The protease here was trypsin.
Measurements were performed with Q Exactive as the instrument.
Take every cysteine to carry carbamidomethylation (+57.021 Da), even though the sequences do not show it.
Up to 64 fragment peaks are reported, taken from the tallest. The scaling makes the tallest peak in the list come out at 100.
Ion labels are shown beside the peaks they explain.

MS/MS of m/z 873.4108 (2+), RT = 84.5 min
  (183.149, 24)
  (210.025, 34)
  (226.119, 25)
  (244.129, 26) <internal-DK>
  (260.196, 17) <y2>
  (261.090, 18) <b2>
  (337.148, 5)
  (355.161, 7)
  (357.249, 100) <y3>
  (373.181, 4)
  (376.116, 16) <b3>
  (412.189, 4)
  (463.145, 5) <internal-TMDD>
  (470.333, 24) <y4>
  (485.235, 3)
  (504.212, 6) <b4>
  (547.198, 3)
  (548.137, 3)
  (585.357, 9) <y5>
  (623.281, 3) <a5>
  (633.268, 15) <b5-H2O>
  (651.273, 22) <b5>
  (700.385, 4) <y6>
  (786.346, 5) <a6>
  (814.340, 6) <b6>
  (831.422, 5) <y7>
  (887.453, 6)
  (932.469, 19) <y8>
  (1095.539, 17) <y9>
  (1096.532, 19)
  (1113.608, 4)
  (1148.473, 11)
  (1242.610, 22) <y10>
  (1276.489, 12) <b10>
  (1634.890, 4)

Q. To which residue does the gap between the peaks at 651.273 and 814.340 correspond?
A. The peaks are 163.067 apart, matching tyrosine (Y) with residue mass 163.063.

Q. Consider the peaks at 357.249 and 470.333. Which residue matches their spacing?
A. The step is 113.084; leucine or isoleucine (L/I) has residue mass 113.084 and matches it.

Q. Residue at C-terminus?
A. K, lysine.

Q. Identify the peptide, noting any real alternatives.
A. MEDKFYTMDDIPLK (confident)

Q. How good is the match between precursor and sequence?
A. The deviation from the calculated m/z of 873.4099 is +1.1 ppm.

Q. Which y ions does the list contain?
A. y2, y3, y4, y5, y6, y7, y8, y9 and y10.

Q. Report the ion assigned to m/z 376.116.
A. The ion observed at m/z 376.116 is b3. It represents the first 3 residues (MED), charge 1+.

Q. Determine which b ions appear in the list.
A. b2, b3, b4, b5, b6 and b10.